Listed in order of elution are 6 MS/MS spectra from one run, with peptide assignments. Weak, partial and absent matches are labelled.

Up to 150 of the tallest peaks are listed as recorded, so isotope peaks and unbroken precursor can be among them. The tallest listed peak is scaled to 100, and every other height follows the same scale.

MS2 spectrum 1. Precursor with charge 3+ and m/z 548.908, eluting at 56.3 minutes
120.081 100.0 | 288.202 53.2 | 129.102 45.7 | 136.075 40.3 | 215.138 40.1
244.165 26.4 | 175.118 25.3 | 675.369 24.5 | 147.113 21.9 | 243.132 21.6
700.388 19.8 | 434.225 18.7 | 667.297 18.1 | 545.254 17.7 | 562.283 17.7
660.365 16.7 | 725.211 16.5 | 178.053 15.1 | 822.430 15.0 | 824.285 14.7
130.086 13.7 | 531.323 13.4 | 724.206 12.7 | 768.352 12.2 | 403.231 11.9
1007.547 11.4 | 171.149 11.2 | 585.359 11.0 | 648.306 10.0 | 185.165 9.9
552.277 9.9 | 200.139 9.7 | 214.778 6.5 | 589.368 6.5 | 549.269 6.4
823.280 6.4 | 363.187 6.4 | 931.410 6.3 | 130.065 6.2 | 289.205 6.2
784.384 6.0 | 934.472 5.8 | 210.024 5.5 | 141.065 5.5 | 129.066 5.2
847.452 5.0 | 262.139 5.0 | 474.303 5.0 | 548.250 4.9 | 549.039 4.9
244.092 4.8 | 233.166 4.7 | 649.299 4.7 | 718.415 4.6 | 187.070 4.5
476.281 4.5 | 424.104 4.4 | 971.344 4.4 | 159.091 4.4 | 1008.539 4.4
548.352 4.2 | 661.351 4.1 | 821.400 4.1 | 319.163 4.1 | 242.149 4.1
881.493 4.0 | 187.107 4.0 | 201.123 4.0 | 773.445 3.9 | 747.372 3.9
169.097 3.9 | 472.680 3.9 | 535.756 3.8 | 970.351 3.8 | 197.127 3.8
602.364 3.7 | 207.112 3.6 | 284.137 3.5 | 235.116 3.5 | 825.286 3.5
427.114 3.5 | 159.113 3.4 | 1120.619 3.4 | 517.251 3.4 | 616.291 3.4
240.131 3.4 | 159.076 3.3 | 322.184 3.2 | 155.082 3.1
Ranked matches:
#1 LEQGENVFLQATDK and an iron(III) ion in place of three protons (+52.911 Da), position not fixed by the fragments (90%)
Measured neutral mass: 1643.702 Da
Assigned peaks:
120.081 → imm(F)
129.102 → y1-H2O
130.086 → y1-NH3
147.113 → y1
215.138 → a2
243.132 → b2
262.139 → y2
363.187 → y3
434.225 → y4
545.254 → y5-NH3
562.283 → y5
675.369 → y6
724.206 → b6
822.430 → y7
823.280 → b7
970.351 → b8

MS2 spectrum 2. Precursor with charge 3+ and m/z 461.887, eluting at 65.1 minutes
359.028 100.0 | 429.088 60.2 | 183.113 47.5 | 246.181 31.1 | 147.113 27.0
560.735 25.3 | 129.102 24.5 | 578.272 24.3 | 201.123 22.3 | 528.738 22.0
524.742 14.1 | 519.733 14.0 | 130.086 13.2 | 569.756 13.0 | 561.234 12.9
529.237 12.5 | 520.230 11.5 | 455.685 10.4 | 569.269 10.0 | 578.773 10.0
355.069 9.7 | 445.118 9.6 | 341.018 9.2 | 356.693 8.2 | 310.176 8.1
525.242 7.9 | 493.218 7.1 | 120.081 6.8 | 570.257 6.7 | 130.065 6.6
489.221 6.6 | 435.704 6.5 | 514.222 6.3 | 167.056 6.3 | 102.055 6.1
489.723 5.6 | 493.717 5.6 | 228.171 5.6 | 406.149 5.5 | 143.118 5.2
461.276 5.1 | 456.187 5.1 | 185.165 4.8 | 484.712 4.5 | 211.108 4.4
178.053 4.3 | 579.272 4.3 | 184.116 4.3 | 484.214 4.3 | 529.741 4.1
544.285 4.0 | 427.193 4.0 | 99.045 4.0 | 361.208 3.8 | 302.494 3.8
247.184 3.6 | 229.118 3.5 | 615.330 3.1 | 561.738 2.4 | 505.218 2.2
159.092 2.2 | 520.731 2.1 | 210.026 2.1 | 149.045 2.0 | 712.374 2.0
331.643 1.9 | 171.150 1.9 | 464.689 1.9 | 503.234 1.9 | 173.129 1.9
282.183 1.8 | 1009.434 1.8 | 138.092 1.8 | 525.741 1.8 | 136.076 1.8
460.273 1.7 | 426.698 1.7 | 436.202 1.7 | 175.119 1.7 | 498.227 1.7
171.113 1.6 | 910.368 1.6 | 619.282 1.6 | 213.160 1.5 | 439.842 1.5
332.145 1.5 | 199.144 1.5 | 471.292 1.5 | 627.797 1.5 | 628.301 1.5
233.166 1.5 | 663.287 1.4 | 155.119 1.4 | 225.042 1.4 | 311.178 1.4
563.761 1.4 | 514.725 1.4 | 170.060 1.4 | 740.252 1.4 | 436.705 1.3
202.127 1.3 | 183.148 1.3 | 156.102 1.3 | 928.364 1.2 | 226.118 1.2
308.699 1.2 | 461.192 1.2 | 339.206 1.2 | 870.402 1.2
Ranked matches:
#1 EVVADSVWVDVK and a calcium ion in place of two protons (+37.947 Da), position not fixed by the fragments (90%)
Measured neutral mass: 1382.639 Da
Assigned peaks:
102.055 → a1
129.102 → y1-H2O
130.086 → y1-NH3
147.113 → y1
159.092 → imm(W)
201.123 → a2
202.127 → a2 isotope
211.108 → b2-H2O
228.171 → y2-H2O
229.118 → b2
246.181 → y2
247.184 → y2 isotope
310.176 → b3-H2O
311.178 → b3-H2O isotope
426.698 → y7-H2O++
427.193 → y7-NH3++
435.704 → y7++
436.202 → y7++ isotope
436.705 → y7++ 2nd isotope
484.214 → y8-H2O++
484.712 → y8-H2O++ isotope
493.218 → y8++
493.717 → y8++ isotope
498.227 → y4
519.733 → y9-H2O++
520.230 → y9-H2O++ isotope
520.731 → y9-H2O++ 2nd isotope
528.738 → y9++
529.237 → y9++ isotope
529.741 → y9++ 2nd isotope
569.269 → y10-H2O++
569.756 → y10-NH3++
570.257 → y10-NH3++ isotope
578.272 → y10++
578.773 → y10++ isotope
579.272 → y10++ 2nd isotope
870.402 → y7

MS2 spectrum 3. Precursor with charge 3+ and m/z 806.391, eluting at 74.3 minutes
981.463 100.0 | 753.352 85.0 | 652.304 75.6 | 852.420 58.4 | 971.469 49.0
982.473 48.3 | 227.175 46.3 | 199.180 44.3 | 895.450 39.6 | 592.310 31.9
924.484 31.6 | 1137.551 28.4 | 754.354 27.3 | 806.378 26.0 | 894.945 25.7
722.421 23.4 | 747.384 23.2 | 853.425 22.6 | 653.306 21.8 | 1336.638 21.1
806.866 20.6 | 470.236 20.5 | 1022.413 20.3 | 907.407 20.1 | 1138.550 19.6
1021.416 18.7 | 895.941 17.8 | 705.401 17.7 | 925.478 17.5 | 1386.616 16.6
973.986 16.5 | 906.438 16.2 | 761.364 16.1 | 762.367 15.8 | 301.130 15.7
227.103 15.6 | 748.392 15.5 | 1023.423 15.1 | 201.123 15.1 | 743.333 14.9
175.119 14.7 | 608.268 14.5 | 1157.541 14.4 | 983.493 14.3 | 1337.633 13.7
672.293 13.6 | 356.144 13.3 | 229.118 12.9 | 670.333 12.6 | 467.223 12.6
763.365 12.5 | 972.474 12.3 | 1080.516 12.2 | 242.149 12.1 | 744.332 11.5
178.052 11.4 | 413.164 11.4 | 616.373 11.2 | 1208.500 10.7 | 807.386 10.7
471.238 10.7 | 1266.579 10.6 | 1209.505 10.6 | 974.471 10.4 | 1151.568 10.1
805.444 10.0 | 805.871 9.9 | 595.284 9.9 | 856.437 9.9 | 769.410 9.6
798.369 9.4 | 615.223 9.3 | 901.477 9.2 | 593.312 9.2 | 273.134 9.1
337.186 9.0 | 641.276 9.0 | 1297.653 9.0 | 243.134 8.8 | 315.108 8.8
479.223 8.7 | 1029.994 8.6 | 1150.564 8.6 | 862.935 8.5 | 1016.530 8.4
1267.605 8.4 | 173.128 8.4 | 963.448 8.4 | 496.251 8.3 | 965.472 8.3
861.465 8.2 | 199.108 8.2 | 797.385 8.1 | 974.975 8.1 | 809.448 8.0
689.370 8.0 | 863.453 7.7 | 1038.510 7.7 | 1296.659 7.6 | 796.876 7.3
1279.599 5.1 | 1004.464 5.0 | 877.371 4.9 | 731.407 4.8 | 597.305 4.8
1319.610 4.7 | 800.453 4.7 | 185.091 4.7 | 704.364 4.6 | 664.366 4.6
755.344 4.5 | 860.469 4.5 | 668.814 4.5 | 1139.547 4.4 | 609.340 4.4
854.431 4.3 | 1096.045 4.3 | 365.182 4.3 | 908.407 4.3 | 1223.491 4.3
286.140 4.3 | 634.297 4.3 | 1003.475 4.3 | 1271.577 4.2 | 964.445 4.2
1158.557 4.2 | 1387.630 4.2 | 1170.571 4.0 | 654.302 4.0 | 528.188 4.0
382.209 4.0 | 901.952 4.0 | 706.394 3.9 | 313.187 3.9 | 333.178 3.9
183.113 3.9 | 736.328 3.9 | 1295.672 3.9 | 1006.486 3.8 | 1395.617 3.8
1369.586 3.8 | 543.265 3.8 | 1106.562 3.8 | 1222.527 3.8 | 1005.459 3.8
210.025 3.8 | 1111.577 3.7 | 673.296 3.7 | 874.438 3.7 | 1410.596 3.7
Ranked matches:
#1 QGPVNLLSDPEQ[+0.9840]GVEVTGQYER isolated at M+1 (80%)
#2 something else (20%)
Measured neutral mass: 2416.151 Da (M+1 peak)
Assigned peaks:
173.128 → internal LS-CO
175.119 → y1
183.113 → internal LS-H2O
199.108 → internal PE-CO
199.180 → internal LL-CO
201.123 → internal LS
227.103 → internal PE
227.175 → internal LL
229.118 → internal VE
286.140 → internal Q[+0.9840]GV
356.144 → internal PEQ[+0.9840]
365.182 → b4-NH3
382.209 → b4
413.164 → internal PEQ[+0.9840]G
467.223 → y3
479.223 → b5-NH3
496.251 → b5
592.310 → b6-NH3
593.312 → b6-NH3 isotope
595.284 → y4
609.340 → b6
634.297 → y5-H2O
641.276 → internal PEQ[+0.9840]GVE
652.304 → y5
653.306 → y5 isotope
705.401 → b7-NH3
722.421 → b7
736.328 → y6-NH3
753.352 → y6
754.354 → y6 isotope
809.448 → b8
852.420 → y7
853.425 → y7 isotope
854.431 → y7 2nd isotope
924.484 → b9
963.448 → y8-H2O
964.445 → y8-H2O isotope
981.463 → y8
982.473 → y8 isotope
1080.516 → y9
1137.551 → y10
1138.550 → y10 isotope
1139.547 → y10 2nd isotope
1150.564 → b11
1151.568 → b11 isotope
1266.579 → y11
1279.599 → b12
1319.610 → b13-NH3
1336.638 → b13
1337.633 → b13 isotope
1395.617 → y12

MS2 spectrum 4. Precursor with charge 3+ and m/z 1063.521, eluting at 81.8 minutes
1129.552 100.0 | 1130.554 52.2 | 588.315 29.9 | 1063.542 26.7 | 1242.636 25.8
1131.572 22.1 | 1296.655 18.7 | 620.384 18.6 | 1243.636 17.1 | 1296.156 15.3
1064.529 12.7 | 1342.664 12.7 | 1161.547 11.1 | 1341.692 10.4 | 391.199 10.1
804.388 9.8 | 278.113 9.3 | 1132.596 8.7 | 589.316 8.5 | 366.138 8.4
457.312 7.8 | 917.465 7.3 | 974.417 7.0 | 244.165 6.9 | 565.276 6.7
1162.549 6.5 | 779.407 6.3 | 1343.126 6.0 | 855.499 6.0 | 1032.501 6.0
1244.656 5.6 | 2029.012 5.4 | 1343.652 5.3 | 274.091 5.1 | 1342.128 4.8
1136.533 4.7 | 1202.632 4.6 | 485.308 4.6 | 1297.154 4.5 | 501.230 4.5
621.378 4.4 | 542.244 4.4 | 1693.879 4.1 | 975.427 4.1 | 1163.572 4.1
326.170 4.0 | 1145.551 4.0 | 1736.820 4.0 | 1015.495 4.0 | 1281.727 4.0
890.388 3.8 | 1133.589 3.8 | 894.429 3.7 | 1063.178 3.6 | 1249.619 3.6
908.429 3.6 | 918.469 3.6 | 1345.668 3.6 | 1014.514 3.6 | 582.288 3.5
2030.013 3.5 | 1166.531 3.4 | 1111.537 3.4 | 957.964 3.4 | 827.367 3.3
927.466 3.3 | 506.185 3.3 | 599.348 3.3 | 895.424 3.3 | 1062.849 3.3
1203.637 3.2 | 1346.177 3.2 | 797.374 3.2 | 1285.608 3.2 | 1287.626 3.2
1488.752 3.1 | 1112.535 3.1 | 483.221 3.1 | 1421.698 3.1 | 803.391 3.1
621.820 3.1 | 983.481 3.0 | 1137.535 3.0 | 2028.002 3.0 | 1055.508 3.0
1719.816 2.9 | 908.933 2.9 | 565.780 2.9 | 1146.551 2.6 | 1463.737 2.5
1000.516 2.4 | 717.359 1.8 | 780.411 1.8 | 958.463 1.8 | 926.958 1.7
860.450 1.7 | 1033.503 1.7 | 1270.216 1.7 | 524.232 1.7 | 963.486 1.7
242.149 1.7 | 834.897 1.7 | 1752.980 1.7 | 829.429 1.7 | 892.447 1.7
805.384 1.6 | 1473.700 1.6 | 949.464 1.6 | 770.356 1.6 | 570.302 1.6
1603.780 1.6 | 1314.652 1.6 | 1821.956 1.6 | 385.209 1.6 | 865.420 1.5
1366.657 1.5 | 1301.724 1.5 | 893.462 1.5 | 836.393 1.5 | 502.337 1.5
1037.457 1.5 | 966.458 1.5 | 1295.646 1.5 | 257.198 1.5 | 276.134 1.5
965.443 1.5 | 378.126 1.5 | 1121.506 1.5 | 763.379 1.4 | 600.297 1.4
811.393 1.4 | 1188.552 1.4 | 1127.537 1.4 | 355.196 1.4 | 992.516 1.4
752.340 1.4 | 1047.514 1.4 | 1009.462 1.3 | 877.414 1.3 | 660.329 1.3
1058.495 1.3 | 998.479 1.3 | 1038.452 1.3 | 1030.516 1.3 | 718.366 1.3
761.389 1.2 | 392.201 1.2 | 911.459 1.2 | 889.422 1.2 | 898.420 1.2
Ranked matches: no confident match
Measured neutral mass: 3187.541 Da

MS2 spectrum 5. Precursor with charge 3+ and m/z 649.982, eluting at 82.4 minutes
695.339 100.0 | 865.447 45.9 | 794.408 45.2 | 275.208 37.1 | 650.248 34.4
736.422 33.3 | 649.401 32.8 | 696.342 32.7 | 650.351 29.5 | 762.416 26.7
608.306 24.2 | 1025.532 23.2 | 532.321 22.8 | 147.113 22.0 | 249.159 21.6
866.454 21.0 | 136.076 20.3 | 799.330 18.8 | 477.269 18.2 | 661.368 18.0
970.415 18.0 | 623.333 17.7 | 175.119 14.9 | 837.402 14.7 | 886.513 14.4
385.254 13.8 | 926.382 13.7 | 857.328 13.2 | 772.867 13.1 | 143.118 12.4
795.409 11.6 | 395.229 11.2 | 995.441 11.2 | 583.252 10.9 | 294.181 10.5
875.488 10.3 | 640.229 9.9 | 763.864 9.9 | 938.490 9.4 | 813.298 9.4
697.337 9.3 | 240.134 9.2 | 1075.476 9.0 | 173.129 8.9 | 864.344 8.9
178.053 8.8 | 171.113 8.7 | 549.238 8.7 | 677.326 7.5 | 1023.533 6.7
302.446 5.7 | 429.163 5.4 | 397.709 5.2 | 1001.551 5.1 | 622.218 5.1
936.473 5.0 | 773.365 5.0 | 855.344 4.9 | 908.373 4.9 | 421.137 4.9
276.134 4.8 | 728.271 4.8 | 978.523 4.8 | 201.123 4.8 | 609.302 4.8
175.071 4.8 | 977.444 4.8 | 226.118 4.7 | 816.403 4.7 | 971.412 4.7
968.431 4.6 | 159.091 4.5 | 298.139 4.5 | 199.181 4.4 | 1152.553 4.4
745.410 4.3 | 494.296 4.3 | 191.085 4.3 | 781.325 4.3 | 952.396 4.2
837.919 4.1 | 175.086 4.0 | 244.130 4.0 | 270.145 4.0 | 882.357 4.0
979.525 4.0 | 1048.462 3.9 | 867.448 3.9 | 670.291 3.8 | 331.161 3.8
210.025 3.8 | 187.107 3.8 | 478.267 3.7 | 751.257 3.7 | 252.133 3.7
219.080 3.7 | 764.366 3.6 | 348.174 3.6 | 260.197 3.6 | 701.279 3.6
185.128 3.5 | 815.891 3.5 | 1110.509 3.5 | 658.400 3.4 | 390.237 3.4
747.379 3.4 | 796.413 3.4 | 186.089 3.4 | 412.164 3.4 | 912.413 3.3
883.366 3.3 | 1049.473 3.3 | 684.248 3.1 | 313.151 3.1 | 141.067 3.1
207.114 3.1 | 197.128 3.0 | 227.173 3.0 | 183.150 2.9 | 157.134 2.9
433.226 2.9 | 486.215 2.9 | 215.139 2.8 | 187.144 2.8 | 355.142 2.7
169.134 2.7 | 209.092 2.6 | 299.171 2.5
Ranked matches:
#1 DSITTWEILAVSMSDKK plus an aluminium ion in place of three protons (+23.958 Da), site not determined (90%)
Measured neutral mass: 1946.924 Da
Assigned peaks:
147.113 → y1
159.091 → imm(W)
187.107 → y3-NH3++
275.208 → y2
313.151 → internal SDK-H2O
331.161 → internal SDK
348.174 → y6++
390.237 → y3
397.709 → y7++
421.137 → internal SMSD
433.226 → y8++
477.269 → y4
608.306 → y5
677.326 → y6-H2O
695.339 → y6
696.342 → y6 isotope
728.271 → b6
794.408 → y7
795.409 → y7 isotope
796.413 → y7 2nd isotope
857.328 → b7
865.447 → y8
866.454 → y8 isotope
952.396 → b8-H2O
970.415 → b8
971.412 → b8 isotope
978.523 → y9
979.525 → y9 isotope

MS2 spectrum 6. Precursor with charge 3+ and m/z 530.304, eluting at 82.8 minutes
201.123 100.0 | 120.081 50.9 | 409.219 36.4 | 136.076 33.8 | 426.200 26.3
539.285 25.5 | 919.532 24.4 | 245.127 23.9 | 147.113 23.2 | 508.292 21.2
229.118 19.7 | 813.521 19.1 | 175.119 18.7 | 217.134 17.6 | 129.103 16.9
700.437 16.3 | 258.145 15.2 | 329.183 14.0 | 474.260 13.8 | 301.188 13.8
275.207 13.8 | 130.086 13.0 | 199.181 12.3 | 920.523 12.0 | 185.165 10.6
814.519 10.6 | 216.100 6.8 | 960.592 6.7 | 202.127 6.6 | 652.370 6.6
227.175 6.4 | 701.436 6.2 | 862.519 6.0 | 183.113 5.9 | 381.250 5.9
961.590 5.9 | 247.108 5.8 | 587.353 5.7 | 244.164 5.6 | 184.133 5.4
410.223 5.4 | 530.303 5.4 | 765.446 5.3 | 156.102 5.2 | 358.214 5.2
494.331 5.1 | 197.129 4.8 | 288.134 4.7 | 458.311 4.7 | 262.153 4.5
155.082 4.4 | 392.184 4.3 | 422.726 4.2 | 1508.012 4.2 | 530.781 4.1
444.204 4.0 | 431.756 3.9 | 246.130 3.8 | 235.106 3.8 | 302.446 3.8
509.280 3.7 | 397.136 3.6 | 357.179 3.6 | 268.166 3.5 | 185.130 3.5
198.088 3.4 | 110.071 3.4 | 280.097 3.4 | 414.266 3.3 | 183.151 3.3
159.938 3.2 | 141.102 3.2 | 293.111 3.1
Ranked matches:
#1 DIASGLIGPLIIC[+47.9847]KK (90%)
Matched intensity: 43%
Cleavages seen: 10 of 14
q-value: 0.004
Measured neutral mass: 1587.890 Da
Assigned peaks:
129.103 → y1-H2O
130.086 → y1-NH3
147.113 → y1
201.123 → a2
202.127 → a2 isotope
229.118 → b2
258.145 → internal SGL
268.166 → internal IGP
275.207 → y2
329.183 → internal IASG
381.250 → internal LIGP
426.200 → y3
431.756 → y7++
444.204 → b5
508.292 → y9-NH3++
530.303 → parent+++
539.285 → y4
652.370 → y5
765.446 → y6
919.532 → y8

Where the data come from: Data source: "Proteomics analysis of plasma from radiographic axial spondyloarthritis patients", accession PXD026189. Sample source (organism): Homo sapiens. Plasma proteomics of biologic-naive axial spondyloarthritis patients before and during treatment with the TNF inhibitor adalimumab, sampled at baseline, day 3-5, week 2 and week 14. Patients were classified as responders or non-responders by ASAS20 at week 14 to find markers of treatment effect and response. The protein sample was treated with trypsin for digestion. Acquisition instrument: Q Exactive HF.